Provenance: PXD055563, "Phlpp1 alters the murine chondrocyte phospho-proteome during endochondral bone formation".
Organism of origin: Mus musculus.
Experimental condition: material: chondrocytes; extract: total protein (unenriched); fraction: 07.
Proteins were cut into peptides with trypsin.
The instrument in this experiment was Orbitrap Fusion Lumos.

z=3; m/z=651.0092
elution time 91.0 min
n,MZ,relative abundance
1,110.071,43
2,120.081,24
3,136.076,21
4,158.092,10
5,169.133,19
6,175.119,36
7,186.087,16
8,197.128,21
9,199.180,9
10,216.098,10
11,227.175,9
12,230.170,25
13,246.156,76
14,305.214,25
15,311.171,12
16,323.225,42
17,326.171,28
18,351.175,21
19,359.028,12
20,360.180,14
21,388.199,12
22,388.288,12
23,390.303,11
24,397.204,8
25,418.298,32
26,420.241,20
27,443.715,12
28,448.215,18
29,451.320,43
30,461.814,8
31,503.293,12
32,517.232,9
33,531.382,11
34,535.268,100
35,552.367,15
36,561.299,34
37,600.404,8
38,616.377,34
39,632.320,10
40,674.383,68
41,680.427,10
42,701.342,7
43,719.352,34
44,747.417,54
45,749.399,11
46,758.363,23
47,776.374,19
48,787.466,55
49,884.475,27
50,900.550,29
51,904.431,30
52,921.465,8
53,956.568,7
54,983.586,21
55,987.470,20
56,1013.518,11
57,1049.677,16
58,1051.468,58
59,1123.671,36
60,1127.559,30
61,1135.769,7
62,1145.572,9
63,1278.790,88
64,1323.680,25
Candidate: (+304.21)-DDPSGQM(+15.99)LLLLSDAR
Confidence: 99%
Modifications: a TMTpro tag on the N-terminus and oxidation on M7
Calculated monoisotopic mass: 1950.0053 Da
Bonds covered: 13 of 14
Species: Mus musculus
Precursor neutral mass: 1950.006 Da
Order taken from the database: S12-D13
Assigned peaks: 175.119: y1 | 246.156: y2 | 448.215: y4 | 561.299: y5 | 674.383: y6 | 787.466: y7 | 900.550: y8 | 420.241: b1 | 535.268: b2 | 632.320: b3 | 719.352: b4 | 776.374: b5 | 904.431: b6 | 1051.468: b7 | 158.092: y1-NH3 | 216.098: y4-NH3²⁺ | 983.586: y9-CH4SO | 701.342: b4-H2O | 758.363: b5-H2O | 987.470: b7-CH4SO | 186.087: int(GQ) | 199.180: int(LL-CO) | 227.175: int(LL) | 305.214: intact tag